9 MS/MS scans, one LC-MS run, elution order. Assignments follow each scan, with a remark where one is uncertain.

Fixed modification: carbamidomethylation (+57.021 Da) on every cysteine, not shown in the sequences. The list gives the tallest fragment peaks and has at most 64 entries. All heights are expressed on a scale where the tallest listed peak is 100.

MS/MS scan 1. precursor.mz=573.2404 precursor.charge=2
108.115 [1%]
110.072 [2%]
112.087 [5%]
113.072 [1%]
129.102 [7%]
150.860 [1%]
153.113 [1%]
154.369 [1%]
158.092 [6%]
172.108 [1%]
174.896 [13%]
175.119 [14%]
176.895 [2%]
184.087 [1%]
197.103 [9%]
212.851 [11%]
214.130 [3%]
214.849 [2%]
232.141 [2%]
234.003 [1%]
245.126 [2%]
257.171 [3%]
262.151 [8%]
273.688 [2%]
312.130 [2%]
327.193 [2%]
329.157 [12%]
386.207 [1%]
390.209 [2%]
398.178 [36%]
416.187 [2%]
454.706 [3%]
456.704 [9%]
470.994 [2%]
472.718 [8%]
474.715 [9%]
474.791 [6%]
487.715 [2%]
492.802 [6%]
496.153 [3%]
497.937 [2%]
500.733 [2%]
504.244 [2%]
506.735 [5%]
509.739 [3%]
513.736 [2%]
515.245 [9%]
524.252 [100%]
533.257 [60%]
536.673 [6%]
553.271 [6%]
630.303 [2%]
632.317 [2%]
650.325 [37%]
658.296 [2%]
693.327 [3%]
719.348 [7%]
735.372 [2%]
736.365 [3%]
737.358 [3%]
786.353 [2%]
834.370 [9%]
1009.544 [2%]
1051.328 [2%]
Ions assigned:
175.119 y1 +R
262.151 y2 +S
390.209 y3 +Q
553.271 y4 +Y
650.325 y5 +P
214.130 b2 +GR
329.157 b3 +D
496.153 b4 +S[Phospho]
158.092 y1-NH3
245.126 y2-NH3
632.317 y5-H2O
719.348 y6-H3PO4
834.370 y7-H3PO4
197.103 b2-NH3
312.130 b3-NH3
398.178 b4-H3PO4
658.296 b6-H3PO4
786.353 b7-H3PO4
524.252 prec-H3PO4++
112.087 imm(R-NH3)
Peptide candidates:
- GRDS[Phospho]PYQSR: 0.99
PTMs: phosphorylation on S4
Neutral mass: 1144.466 Da

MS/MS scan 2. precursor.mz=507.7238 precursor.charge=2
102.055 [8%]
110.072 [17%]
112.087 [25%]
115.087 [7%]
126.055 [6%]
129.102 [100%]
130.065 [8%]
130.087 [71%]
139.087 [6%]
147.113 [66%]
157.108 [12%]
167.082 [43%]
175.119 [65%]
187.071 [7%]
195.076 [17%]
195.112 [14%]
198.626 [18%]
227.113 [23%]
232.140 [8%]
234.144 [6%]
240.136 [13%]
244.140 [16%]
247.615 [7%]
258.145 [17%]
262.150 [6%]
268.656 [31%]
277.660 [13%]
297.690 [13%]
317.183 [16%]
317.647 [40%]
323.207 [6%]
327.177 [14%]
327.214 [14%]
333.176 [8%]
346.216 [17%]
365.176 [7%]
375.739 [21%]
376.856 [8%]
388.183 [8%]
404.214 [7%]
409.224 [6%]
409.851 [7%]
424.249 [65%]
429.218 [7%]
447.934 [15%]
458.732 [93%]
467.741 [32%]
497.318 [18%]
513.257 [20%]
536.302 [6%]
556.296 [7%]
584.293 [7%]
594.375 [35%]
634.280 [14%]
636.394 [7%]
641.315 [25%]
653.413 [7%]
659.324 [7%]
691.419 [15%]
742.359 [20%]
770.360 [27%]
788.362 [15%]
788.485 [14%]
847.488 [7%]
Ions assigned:
147.113 y1 +K
333.176 y3 +GE
404.214 y4 +A
244.140 b2 +SR
129.102 y1-H2O
130.087 y1-NH3
258.145 y2-H2O
227.113 b2-NH3
327.177 b3-H3PO4
513.257 b4-H3PO4
584.293 b5-H3PO4
641.315 b6-H3PO4
770.360 b7-H3PO4
458.732 prec-H3PO4++
102.055 imm(E)
112.087 imm(R-NH3)
Peptide candidates:
- SRT[Phospho]WAGEK: 0.98
PTMs: phosphorylation on T3
Neutral mass: 1013.433 Da

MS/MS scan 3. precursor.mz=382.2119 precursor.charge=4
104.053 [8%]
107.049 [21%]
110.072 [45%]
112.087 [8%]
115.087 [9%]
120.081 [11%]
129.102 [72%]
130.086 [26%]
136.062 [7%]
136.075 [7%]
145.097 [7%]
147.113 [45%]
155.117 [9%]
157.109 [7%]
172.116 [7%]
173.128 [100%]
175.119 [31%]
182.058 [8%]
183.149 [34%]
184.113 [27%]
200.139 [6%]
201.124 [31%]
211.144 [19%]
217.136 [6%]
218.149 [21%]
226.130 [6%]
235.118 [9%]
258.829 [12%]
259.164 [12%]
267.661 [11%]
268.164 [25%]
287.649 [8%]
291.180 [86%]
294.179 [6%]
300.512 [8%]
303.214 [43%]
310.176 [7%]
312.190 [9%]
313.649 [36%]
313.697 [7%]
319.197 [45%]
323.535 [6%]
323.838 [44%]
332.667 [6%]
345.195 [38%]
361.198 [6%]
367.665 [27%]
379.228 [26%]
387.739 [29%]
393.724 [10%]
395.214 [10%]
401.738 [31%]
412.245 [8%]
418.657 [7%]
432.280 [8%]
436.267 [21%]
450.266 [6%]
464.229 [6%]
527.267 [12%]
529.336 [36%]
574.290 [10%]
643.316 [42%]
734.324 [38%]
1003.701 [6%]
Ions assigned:
147.113 y1 +K
218.149 y2 +A
319.197 y3 +T
432.280 y4 +L
529.336 y5 +P
313.697 y6++ +P
395.214 b3 +RTH
129.102 y1-H2O
130.086 y1-NH3
200.139 y2-H2O
201.124 y2-NH3
345.195 b6-H3PO4++
401.738 b7-H3PO4++
450.266 b8-H3PO4++
294.179 internal-PLT-H2O
312.190 internal-PLT
110.072 imm(H)
112.087 imm(R-NH3)
Peptide candidates:
- RTHS[Phospho]KPLPPLTAK: 0.95
PTMs: phosphorylation on S4
Neutral mass: 1524.818 Da

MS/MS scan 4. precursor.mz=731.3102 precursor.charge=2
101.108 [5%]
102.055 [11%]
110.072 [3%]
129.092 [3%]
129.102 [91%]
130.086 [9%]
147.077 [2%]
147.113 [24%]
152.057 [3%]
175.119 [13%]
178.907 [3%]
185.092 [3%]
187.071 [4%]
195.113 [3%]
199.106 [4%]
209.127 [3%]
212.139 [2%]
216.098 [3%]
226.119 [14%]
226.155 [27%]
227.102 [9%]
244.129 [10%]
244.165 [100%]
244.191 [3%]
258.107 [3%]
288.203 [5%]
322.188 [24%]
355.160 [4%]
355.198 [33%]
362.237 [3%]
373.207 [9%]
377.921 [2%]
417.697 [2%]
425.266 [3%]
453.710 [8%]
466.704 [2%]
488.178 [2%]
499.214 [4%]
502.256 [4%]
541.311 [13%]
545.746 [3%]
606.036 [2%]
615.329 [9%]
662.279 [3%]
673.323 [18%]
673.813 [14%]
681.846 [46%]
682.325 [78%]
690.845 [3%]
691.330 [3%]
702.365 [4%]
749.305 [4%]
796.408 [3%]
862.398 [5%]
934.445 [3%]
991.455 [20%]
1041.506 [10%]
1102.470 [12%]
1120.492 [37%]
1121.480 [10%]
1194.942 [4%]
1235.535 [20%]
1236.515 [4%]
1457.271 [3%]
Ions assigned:
147.113 y1 +K
244.165 y2 +P
373.207 y3 +E
502.256 y4 +E
615.329 y5 +L
702.365 y6 +S
244.129 b2 +KD
129.102 y1-H2O
130.086 y1-NH3
226.155 y2-H2O
355.198 y3-H2O
934.445 y8-H3PO4
1235.535 y11-H3PO4
226.119 b2-H2O
227.102 b2-NH3
355.160 b3-H2O
499.214 b5-H3PO4
662.279 b6-H3PO4
749.305 b7-H3PO4
862.398 b8-H3PO4
101.108 a1
682.325 prec-H3PO4++
187.071 internal-EG
102.055 imm(E)
Peptide candidates:
- KDEGS[Phospho]YSLEEPK: 0.98
PTMs: phosphorylation on S5
Neutral mass: 1460.606 Da

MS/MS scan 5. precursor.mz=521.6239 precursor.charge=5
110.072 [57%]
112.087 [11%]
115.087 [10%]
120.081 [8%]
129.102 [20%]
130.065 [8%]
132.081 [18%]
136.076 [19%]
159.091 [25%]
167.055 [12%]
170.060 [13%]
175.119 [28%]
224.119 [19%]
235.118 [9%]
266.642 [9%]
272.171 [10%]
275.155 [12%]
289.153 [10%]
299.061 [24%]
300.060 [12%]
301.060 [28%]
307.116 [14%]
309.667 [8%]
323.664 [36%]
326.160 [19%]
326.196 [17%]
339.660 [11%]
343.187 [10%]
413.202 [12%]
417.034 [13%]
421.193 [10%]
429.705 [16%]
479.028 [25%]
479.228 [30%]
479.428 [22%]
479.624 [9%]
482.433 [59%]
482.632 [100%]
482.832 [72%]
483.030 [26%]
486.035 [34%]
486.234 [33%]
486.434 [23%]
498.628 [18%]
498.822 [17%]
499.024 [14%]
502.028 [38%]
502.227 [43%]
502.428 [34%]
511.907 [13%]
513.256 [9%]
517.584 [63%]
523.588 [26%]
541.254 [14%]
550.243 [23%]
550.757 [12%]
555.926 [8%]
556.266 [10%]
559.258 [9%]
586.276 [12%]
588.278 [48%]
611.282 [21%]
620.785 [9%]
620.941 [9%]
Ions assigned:
175.119 y1 +R
550.757 y8++
586.276 y9++ +A
550.243 y13+++
620.941 y15+++ +PD
343.187 b2 +WR
289.153 b4++ +PH
620.785 y10-H3PO4++
326.160 b2-NH3
323.664 b5-H3PO4++
429.705 b7-H3PO4++
502.028 prec-H3PO4^5
110.072 imm(H)
112.087 imm(R-NH3)
159.091 imm(W)
502.227 prec-H3PO4^5 iso1
502.428 prec-H3PO4^5 iso2
Peptide candidates:
- WRPHS[Phospho]PDGPRS[Phospho]AGWREHMER: 0.90
PTMs: phosphorylation on S5 and phosphorylation on S11
Neutral mass: 2603.083 Da

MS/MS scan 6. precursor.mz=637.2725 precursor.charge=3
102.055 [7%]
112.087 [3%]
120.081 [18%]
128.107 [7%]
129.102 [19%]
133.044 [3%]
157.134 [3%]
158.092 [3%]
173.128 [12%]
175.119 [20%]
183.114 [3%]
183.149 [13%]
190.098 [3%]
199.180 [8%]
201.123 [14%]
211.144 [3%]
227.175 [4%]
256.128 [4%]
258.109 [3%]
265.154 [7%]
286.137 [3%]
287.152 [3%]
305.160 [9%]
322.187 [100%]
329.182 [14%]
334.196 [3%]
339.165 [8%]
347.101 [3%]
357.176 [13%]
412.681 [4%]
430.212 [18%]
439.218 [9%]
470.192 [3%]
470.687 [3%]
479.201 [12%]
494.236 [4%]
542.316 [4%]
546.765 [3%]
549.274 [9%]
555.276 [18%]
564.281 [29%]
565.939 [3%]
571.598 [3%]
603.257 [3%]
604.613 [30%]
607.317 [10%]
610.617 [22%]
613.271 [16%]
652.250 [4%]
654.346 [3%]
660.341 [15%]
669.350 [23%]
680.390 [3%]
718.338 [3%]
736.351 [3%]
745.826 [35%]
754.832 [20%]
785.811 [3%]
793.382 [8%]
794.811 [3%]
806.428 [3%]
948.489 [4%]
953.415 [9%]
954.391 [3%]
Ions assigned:
175.119 y1 +R
322.187 y2 +F
494.236 y4 +GD
607.317 y5 +L
793.382 y7 +GE
953.415 y8 +C
479.201 b7++
652.250 b10++ +CGE
794.811 b13++ +LGD
158.092 y1-NH3
305.160 y2-NH3
754.832 y13-H3PO4++
287.152 b2-NH3
265.154 b4-H3PO4++
329.182 b5-H3PO4++
412.681 b6-H2O++
430.212 b7-H3PO4++
470.192 b7-H2O++
470.687 b7-NH3++
603.257 b10-H3PO4++
745.826 b13-H3PO4++
785.811 b13-H2O++
604.613 prec-H3PO4+++
347.101 internal-CGE
357.176 internal-GELG
102.055 imm(E)
112.087 imm(R-NH3)
120.081 imm(F)
133.044 imm(C(cam))
Peptide candidates:
- FRRS[Phospho]QSDCGELGDFR: 0.95
- FRRSQS[Phospho]DCGELGDFR: 0.05
PTMs: phosphorylation on S4
Neutral mass: 1908.796 Da

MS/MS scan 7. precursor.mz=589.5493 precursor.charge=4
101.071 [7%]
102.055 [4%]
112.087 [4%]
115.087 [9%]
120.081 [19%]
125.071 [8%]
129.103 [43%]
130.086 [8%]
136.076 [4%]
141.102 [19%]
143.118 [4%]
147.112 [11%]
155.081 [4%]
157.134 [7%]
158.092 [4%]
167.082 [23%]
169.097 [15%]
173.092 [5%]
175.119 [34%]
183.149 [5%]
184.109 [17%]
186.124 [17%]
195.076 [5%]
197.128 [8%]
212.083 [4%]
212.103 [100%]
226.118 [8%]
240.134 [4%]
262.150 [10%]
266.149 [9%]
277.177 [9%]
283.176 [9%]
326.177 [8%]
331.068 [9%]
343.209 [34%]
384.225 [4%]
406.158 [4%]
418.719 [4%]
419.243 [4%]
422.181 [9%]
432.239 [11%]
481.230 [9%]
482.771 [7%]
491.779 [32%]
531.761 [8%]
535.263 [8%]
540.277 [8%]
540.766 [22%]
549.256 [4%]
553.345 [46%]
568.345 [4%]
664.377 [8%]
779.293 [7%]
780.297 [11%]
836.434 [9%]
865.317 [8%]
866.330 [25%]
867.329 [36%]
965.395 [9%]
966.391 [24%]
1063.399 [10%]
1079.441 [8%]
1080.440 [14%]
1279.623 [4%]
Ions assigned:
175.119 y1 +R
343.209 y3 +PA
553.345 y5 +PL
277.177 y5++
1279.623 y11
540.277 y15+++
158.092 y1-NH3
664.377 y6-NH3
836.434 y16-H2O++
568.345 b6-H3PO4
212.103 internal-GPG
226.118 internal-AGP
283.176 internal-PGK
101.071 imm(Q)
102.055 imm(E)
112.087 imm(R-NH3)
Peptide candidates:
- KASLS[Phospho]VAGPGKPQEEDQPLPAR: 0.50
- KAS[Phospho]LSVAGPGKPQEEDQPLPAR: 0.40
Neutral mass: 2354.168 Da

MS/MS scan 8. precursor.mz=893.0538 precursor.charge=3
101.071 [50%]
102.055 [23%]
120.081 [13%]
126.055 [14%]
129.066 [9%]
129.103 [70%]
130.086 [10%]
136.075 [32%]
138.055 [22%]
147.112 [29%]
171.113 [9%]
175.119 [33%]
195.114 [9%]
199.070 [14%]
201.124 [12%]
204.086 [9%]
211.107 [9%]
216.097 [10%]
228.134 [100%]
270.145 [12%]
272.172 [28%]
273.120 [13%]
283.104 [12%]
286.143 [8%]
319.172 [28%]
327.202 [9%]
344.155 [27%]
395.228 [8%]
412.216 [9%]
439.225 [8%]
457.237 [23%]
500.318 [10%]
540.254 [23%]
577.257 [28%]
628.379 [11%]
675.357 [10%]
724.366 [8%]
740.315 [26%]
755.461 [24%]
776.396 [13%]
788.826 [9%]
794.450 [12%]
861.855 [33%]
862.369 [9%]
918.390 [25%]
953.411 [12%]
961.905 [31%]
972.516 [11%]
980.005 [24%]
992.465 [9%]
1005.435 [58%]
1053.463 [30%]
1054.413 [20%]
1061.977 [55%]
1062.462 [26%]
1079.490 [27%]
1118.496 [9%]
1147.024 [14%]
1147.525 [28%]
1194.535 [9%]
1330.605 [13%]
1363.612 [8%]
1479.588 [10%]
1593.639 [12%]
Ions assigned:
175.119 y1 +R
319.172 y3 +GS
577.257 y5 +EE
776.396 y7 +AK
992.465 y9 +SE
1079.490 y10 +S
540.254 y10++
1194.535 y11 +D
1054.413 y19++
344.155 b4
457.237 b5 +L
216.097 y4-NH3++
1062.462 y10-NH3
740.315 y14-H3PO4++
1593.639 y15-H3PO4
861.855 y16-H3PO4++
918.390 y17-H3PO4++
961.905 y18-H3PO4++
1005.435 y19-H3PO4++
1061.977 y20-H3PO4++
1118.496 y21-H3PO4++
1147.024 y22-H3PO4++
439.225 b5-H2O
171.113 internal-GL
201.124 internal-LS
273.120 internal-SQG
101.071 imm(Q)
102.055 imm(E)
1147.525 y22-H3PO4++ iso1
Peptide candidates:
- ASQGLLSSIENS[Phospho]ESDSSEAKEEGSR: 0.50
- ASQGLLSSIENSES[Phospho]DSSEAKEEGSR: 0.45
Neutral mass: 2676.140 Da

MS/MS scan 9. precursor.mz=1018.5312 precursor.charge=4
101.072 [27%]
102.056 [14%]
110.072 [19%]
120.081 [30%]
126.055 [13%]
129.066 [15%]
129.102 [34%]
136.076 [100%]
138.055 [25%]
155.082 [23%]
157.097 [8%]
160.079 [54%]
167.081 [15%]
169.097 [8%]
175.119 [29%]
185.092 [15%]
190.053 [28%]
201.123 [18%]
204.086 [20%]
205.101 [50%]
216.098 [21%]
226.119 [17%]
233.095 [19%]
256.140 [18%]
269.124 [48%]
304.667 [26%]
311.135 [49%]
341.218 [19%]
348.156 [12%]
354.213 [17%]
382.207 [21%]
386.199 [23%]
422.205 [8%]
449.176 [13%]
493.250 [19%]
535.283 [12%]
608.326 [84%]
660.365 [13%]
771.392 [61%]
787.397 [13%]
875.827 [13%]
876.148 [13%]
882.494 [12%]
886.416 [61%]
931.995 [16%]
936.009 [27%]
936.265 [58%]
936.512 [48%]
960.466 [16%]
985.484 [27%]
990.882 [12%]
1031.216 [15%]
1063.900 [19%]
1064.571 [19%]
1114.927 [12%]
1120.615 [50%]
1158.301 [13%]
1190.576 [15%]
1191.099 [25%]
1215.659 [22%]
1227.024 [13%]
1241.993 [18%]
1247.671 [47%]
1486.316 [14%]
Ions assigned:
175.119 y1 +R
256.140 y4++ +HQA
608.326 y5 +P
304.667 y5++
771.392 y6 +Y
386.199 y6++
886.416 y7 +D
985.484 y8 +V
493.250 y8++
233.095 b2 +MT
205.101 a2
269.124 internal-PGN
382.207 internal-PGNL
101.072 imm(Q)
102.056 imm(E)
110.072 imm(H)
120.081 imm(F)
136.076 imm(Y)
Peptide candidates:
- MTPGNLGIVFGPTLLRPRPTEATVSLSS[Phospho]LVDYPHQAR: 0.15
- MTPGNLGIVFGPTLLRPRPTEATVSLS[Phospho]SLVDYPHQAR: 0.15
- MTPGNLGIVFGPTLLRPRPTEATVS[Phospho]LSSLVDYPHQAR: 0.10
- MT[Phospho]PGNLGIVFGPTLLRPRPTEATVSLSSLVDYPHQAR: 0.05
- other: 0.55
Neutral mass: 4070.096 Da

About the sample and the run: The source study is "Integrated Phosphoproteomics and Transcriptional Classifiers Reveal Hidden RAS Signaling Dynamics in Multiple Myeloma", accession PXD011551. The biological source of the sample is Homo sapiens. Conditions of this sample: health: multiple myeloma; strain: AMO-1; extract: phosphopeptide enrichment (Fe3+-IMAC). Digest: trypsin. Fragmentation by HCD; spectra measured on Q Exactive Plus.